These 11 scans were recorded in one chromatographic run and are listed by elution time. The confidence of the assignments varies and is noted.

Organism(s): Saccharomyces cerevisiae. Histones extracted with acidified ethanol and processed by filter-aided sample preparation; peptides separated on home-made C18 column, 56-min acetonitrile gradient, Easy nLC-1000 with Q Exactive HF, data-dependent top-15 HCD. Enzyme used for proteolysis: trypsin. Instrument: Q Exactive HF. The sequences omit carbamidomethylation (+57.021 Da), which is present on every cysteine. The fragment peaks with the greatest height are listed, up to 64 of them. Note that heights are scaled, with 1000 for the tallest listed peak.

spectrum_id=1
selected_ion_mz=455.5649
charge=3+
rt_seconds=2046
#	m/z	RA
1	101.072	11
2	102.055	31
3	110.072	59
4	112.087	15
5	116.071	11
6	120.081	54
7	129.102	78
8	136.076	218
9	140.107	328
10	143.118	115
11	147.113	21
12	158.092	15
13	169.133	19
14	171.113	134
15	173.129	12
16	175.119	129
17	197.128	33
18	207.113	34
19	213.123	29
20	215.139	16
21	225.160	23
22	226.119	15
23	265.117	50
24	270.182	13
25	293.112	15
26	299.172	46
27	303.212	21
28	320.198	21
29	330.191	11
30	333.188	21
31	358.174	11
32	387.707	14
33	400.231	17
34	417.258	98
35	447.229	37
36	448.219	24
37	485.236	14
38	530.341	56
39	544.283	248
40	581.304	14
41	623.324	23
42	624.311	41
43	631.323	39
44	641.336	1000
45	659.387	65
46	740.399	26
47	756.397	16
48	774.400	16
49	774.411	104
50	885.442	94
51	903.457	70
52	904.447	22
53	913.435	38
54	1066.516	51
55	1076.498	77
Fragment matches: 102.055 = Imm-E; 112.087 = Imm-R-NH3; 136.076 = Imm-Y; 158.092 = y1-NH3; 175.119 = y1; 299.172 = b2; 303.212 = y2; 330.191 = y5²⁺; 387.707 = y6²⁺; 400.231 = y3-NH3; 417.258 = y3; 530.341 = y4; 659.387 = y5; 756.397 = y6-H2O; 774.411 = y6; 885.442 = y7-H2O; 903.457 = y7; 1066.516 = y8
Match: NK(prop)YEDEINKR
ID confidence: 0.90
Cleavages seen: 8 of 9
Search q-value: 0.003

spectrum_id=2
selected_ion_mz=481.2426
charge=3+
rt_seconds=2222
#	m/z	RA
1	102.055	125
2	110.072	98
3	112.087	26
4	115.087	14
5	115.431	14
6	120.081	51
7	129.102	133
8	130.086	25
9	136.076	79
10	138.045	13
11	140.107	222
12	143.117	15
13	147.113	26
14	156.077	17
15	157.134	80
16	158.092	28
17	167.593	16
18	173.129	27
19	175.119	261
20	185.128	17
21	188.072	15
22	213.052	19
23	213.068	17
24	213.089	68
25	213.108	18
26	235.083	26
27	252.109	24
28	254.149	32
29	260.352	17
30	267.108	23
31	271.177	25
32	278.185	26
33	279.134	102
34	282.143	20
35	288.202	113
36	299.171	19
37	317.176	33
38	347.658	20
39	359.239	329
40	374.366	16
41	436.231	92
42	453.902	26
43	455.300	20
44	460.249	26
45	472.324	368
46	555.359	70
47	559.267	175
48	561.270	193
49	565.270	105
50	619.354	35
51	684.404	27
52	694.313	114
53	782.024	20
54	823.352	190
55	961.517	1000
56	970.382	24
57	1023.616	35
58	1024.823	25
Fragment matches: 102.055 = Imm-E; 110.072 = Imm-H; 112.087 = Imm-R-NH3; 157.134 = a1; 158.092 = y1-NH3; 175.119 = y1; 185.128 = b1; 252.109 = int. NH; 267.108 = int. HE; 271.177 = a2; 282.143 = b2-NH3; 288.202 = y2; 299.171 = b2; 347.658 = b5²⁺; 359.239 = y3; 436.231 = b3; 455.300 = y4-NH3; 472.324 = y4; 555.359 = y5-CH4SO; 565.270 = b4; 619.354 = y5; 684.404 = y6-CH4SO; 694.313 = b5; 823.352 = b6; 970.382 = b7
Match: (prop)-KNHEEEM(ox)LALR
ID confidence: 0.50
Other candidates: K(prop)NHEEEM(ox)LALR 0.40
Protein's organism: Homo sapiens

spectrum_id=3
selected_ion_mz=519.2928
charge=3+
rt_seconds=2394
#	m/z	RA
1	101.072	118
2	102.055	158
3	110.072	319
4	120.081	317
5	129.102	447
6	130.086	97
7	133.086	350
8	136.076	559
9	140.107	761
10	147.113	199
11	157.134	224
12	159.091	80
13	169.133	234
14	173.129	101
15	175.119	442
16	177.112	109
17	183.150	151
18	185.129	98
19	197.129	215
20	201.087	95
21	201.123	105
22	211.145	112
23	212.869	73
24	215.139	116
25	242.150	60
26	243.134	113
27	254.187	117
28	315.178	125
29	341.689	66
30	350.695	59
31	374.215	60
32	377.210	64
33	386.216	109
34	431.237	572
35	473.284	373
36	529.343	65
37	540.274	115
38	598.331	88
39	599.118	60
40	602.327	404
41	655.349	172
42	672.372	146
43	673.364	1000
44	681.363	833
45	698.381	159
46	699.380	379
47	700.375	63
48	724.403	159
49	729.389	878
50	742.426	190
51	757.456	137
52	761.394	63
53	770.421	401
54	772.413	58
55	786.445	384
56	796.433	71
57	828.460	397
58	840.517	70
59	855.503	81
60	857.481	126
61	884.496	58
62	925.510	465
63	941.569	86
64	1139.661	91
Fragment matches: 101.072 = Imm-Q; 102.055 = Imm-E; 175.119 = y1; 315.178 = a3; 374.215 = y3; 473.284 = y4; 598.331 = b5; 602.327 = y5; 655.349 = y6-H2O; 673.364 = y6; 681.363 = b6-H2O; 699.380 = b6; 742.426 = a7; 770.421 = b7; 786.445 = y7; 857.481 = y8
Match: RGEAK(prop)TALAEVQAR
ID confidence: 0.90
Cleavages seen: 8 of 13
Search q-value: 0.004

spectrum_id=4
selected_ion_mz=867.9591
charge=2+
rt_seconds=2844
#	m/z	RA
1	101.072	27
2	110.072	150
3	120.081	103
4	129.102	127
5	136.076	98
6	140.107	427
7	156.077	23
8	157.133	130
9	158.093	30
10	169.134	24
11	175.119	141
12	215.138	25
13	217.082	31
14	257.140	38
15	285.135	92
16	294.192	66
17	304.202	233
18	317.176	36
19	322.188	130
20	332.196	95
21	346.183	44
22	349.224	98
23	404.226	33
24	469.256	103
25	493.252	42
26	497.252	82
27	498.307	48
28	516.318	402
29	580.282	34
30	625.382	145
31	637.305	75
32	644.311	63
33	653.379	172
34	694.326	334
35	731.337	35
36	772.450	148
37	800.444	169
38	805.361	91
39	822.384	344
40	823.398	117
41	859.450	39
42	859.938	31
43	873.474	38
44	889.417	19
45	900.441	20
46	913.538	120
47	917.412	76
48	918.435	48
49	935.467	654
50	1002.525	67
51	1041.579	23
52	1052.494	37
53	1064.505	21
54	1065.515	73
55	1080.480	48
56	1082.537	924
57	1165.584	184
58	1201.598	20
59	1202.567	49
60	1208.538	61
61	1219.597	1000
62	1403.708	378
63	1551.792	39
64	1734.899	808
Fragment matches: 101.072 = Imm-Q; 110.072 = Imm-H; 120.081 = Imm-F; 157.133 = a1; 158.093 = y1-NH3; 175.119 = y1; 257.140 = int. HF-CO; 285.135 = int. HF; 294.192 = int. K(prop)H-CO; 304.202 = a2; 322.188 = int. K(prop)H; 332.196 = b2; 346.183 = y3; 469.256 = int. FK(prop)H; 493.252 = y4; 498.307 = b3-H2O; 516.318 = b3; 580.282 = y5; 625.382 = a4; 637.305 = y6; 653.379 = b4; 694.326 = y7; 772.450 = a5; 800.444 = b5; 805.361 = y8-NH3; 822.384 = y8; 859.450 = prec-NH3²⁺; 913.538 = b6; 918.435 = y9-NH3; 935.467 = y9; 1041.579 = b7; 1065.515 = y10-NH3; 1082.537 = y10; 1202.567 = y11-NH3; 1219.597 = y11; 1403.708 = y12; 1734.899 = prec
Match: K(prop)FK(prop)HFIQGGSFGNR
ID confidence: 0.80
Other candidates: (prop)-KFK(prop)HFIQGGSFGNR 0.05

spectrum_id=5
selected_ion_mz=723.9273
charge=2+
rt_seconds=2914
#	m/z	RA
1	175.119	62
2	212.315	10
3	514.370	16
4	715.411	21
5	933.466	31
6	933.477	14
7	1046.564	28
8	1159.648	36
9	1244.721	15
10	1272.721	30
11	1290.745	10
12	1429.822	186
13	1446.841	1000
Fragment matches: 175.119 = y1; 514.370 = y4; 715.411 = prec-NH3²⁺; 933.477 = b7; 1046.564 = b8; 1159.648 = b9; 1272.721 = b10; 1290.745 = y10; 1446.841 = prec
Match: RFQK(prop)STELLIR
ID confidence: 0.35

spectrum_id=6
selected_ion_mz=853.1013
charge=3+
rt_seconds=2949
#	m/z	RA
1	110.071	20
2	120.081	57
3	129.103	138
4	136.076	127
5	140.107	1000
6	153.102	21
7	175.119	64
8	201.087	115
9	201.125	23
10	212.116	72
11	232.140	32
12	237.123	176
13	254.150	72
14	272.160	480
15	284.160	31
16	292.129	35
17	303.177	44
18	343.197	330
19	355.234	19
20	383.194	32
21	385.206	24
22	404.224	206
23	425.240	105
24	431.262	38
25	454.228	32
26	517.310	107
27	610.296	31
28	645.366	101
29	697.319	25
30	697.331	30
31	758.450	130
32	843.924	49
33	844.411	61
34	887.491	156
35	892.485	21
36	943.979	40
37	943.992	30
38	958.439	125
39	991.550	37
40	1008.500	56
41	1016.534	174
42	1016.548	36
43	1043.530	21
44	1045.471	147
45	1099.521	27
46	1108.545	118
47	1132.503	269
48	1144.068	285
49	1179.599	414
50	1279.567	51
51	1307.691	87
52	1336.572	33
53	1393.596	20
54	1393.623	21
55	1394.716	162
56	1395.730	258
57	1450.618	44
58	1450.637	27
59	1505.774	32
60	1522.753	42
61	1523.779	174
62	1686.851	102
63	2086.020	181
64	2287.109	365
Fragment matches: 136.076 = Imm-Y; 175.119 = y1; 201.087 = int. AE; 201.125 = int. SL; 232.140 = y2; 254.150 = b2-H2O; 272.160 = b2; 292.129 = int. YQ; 303.177 = y3; 343.197 = b3; 355.234 = int. LQI; 385.206 = int. K(prop)AE; 404.224 = y4; 454.228 = b4-H2O; 517.310 = y5; 645.366 = y6; 758.450 = y7; 887.491 = y8; 1016.534 = y9; 1043.530 = y18²⁺; 1179.599 = y10; 1307.691 = y11; 1394.716 = y12; 1395.730 = y12+i
Match: SK(prop)AEAESLYQSKYEELQITAGR
ID confidence: 0.90
Cleavages seen: 15 of 21
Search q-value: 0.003
Protein's organism: Homo sapiens

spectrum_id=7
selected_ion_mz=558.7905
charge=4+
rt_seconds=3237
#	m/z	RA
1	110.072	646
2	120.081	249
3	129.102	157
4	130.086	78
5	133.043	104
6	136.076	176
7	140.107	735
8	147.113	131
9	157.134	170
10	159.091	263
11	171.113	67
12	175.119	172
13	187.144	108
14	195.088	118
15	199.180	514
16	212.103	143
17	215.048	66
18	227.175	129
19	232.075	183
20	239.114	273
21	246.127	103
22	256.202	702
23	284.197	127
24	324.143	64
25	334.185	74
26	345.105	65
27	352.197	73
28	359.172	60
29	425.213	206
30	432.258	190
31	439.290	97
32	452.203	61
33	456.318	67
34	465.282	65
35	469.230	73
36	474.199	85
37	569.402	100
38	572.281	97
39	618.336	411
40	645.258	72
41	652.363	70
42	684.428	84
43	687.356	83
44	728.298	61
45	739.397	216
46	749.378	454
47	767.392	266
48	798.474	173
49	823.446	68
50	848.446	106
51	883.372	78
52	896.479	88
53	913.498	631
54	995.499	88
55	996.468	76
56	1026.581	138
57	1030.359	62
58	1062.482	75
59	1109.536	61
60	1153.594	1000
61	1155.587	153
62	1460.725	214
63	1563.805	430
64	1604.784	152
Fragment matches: 110.072 = Imm-H; 133.043 = Imm-C(cam); 157.134 = a1; 159.091 = Imm-W; 175.119 = y1; 256.202 = a2; 284.197 = b2; 334.185 = b6-H2O²⁺; 432.258 = y4; 452.203 = int. GAWH; 618.336 = y5; 749.378 = y6; 848.446 = y7; 1153.594 = y10; 1604.784 = y14
Match: K(prop)VACIGAWHPAHVMWSVAR
ID confidence: 0.40

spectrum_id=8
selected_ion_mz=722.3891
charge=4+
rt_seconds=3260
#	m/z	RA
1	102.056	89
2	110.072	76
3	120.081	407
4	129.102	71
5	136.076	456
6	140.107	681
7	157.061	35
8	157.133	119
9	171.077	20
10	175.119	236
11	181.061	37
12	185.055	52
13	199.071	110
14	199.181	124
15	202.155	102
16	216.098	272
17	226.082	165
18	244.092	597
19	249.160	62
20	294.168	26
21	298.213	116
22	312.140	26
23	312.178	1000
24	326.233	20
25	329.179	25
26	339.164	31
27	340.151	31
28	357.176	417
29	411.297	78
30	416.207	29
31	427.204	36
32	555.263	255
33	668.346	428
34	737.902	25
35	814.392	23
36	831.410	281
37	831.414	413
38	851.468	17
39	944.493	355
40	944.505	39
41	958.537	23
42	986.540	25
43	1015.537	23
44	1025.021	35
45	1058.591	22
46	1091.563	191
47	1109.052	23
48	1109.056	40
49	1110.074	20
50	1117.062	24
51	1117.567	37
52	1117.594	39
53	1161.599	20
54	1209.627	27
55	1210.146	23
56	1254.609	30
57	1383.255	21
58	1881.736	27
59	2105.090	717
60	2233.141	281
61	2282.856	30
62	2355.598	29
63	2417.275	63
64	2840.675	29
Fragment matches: 102.056 = Imm-E; 110.072 = Imm-H; 120.081 = Imm-F; 136.076 = Imm-Y; 175.119 = y1; 216.098 = a2; 226.082 = b2-H2O; 244.092 = b2; 294.168 = y2-H2O; 298.213 = int. IK(prop); 312.178 = y2; 329.179 = a3; 339.164 = b3-H2O; 340.151 = b3-NH3; 357.176 = b3; 411.297 = int. LIK(prop); 416.207 = y6²⁺; 427.204 = y3; 555.263 = y4; 668.346 = y5; 831.410 = y6; 944.493 = y7; 1015.537 = y16-H2O²⁺; 1091.563 = y8; 2105.090 = y17; 2233.141 = y18; 2417.275 = y19
Match: NELIK(prop)QGPK(prop)RPTSAYFLYLQDHR
ID confidence: 0.90
Cleavages seen: 13 of 22
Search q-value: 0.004
Protein's organism: Saccharomyces cerevisiae

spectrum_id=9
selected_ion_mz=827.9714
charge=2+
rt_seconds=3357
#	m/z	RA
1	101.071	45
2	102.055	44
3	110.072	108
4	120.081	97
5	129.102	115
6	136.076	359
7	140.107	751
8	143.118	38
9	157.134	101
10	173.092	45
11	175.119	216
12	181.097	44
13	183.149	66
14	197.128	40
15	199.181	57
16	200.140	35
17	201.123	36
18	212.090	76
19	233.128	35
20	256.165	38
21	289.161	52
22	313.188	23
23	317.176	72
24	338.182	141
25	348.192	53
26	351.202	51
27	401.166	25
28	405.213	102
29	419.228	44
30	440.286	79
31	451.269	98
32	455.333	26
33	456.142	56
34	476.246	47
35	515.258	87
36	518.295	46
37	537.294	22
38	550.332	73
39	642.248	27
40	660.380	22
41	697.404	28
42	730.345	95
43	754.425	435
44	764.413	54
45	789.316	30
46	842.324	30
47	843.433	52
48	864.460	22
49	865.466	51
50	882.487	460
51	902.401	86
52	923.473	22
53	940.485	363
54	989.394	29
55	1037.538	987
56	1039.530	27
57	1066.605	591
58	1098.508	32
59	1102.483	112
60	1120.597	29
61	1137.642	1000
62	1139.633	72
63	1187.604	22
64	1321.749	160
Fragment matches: 101.071 = Imm-Q; 120.081 = Imm-F; 136.076 = Imm-Y; 143.118 = a2; 175.119 = y1; 256.165 = int. K(prop)A; 313.188 = int. K(prop)Q; 338.182 = y2; 348.192 = int. YK(prop); 405.213 = int. GYK(prop); 419.228 = int. YK(prop)A; 440.286 = int. K(prop)AK(prop); 451.269 = y3; 518.295 = b4; 550.332 = y4; 697.404 = y5; 754.425 = y6; 865.466 = y7-NH3; 882.487 = y7; 1066.605 = y8; 1137.642 = y9; 1321.749 = y10
Match: LGYK(prop)AK(prop)QGFVIYR
ID confidence: 0.90
Cleavages seen: 10 of 12
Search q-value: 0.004

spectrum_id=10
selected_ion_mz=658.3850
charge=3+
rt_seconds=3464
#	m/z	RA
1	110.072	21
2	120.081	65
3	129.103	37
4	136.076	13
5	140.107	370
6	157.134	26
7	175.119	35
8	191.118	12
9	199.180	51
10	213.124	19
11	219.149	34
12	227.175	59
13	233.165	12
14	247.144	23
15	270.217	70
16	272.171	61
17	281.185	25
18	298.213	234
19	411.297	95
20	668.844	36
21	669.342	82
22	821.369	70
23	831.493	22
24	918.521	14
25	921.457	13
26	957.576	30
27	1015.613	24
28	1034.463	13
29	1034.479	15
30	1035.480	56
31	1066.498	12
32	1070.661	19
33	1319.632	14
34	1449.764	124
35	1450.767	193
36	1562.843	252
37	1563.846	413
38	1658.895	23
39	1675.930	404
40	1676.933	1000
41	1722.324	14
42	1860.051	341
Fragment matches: 136.076 = Imm-Y; 175.119 = y1; 199.180 = int. LL-CO; 227.175 = int. LL; 270.217 = a2; 272.171 = y2; 281.185 = b2-NH3; 298.213 = b2; 411.297 = b3; 668.844 = y10²⁺; 821.369 = y6-NH3; 1034.479 = y8-NH3; 1449.764 = y11; 1450.767 = y11+i; 1562.843 = y12; 1563.846 = y12+i; 1658.895 = y13-NH3; 1675.930 = y13; 1860.051 = y14
Match: IK(prop)LLLTK(prop)NVSCYRPR
ID confidence: 0.90
Cleavages seen: 7 of 14
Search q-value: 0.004
Protein's organism: Saccharomyces cerevisiae

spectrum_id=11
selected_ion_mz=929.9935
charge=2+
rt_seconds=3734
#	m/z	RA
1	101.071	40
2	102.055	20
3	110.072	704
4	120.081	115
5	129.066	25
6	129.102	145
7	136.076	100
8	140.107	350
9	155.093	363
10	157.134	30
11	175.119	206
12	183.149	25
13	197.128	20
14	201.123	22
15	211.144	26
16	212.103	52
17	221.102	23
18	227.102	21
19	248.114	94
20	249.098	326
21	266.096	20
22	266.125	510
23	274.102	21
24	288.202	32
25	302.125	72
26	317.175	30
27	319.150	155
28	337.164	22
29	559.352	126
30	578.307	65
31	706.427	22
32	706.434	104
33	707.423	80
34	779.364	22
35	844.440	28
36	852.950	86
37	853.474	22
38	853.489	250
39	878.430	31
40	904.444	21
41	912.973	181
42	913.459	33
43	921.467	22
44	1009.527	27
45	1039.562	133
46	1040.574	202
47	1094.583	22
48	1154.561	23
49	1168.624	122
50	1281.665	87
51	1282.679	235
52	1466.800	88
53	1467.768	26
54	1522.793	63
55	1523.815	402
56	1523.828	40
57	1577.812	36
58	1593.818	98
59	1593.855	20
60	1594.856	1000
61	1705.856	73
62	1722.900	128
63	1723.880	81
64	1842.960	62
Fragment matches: 101.071 = Imm-Q; 110.072 = Imm-H; 120.081 = Imm-F; 175.119 = y1; 248.114 = b2-H2O; 249.098 = b2-NH3; 266.125 = b2; 288.202 = y2; 319.150 = b3-H2O; 337.164 = b3; 559.352 = y4; 578.307 = b5; 706.427 = y5; 852.950 = y13-NH3²⁺; 853.489 = y6; 921.467 = prec-NH3²⁺; 1039.562 = y7; 1281.665 = y9; 1522.793 = y11; 1593.855 = y12
Match: HQAGK(prop)NQWFFSK(prop)LR
ID confidence: 0.90
Cleavages seen: 9 of 13
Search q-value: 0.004